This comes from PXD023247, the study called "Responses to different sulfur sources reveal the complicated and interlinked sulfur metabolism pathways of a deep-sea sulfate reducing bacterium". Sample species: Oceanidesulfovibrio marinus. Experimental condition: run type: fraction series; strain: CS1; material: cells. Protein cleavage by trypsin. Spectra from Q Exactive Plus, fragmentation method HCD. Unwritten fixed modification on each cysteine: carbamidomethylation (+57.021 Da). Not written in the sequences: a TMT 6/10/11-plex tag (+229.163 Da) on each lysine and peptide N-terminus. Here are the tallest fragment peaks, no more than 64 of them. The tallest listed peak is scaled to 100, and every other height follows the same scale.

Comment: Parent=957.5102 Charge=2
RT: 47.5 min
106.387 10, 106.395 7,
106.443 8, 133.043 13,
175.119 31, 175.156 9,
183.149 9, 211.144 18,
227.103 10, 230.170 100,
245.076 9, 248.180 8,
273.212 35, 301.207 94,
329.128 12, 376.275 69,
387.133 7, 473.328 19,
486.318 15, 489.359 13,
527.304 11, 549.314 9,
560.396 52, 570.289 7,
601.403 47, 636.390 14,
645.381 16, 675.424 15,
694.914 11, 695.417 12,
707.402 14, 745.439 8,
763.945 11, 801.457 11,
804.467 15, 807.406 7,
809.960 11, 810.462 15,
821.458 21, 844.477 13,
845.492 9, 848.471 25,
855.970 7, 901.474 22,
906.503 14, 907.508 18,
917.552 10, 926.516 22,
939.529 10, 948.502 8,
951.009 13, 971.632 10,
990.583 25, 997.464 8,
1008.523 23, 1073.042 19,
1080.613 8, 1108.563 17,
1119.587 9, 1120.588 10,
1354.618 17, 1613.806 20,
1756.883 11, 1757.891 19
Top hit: APECFYIEDALK
Reliability: 99%
Modified residues: only the fixed ones; Calculated monoisotopic mass: 1913.0010 Da; Error: +2.5 ppm; Intensity explained: 43%; Cleavages seen: 9 of 11; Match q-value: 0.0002; Protein: Malate dehydrogenase (DQK91_21620, A0A6P1ZBZ7); Taxon: Oceanidesulfovibrio marinus; Measured neutral mass: 1913.006 Da; Order taken from the database: P2-E3, C4-F5
Fragment matches: 230.170 (cleaved tag), 301.207 (b1), 376.275 (y1), 560.396 (y3), 273.212 (a1), 1613.806 (y11), 1354.618 (b9), 804.467 (y5), 675.424 (y4), 489.359 (y2), 133.043 (imm C(cam)), 527.304 (b3), 917.552 (y6), 1080.613 (y7), 948.502 (parent-H2O^2), 997.464 (b6), 387.133 (internal PEC), 807.406 (y11^2)